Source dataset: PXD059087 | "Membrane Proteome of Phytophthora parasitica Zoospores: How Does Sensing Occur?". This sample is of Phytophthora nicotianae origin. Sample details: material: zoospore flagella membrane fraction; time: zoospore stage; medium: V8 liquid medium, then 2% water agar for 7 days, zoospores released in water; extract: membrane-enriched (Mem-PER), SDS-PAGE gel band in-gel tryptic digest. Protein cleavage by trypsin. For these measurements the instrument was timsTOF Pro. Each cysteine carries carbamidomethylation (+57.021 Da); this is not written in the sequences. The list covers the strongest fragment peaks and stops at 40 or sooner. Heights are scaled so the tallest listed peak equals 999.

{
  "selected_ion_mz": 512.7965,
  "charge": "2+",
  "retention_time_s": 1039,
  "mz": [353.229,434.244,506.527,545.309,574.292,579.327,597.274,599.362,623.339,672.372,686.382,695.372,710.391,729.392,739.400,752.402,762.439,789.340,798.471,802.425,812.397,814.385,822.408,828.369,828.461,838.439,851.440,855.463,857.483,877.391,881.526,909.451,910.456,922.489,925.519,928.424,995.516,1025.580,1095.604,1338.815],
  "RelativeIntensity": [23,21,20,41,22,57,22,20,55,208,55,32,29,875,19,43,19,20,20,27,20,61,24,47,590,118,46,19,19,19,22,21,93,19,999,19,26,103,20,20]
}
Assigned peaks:
672.372 → y(6)
729.392 → y(7)
828.461 → y(8)
925.519 → y(9)
Putative peptide: VPVGPETLGR
Confidence: favoured
Precursor neutral mass: 1023.578 Da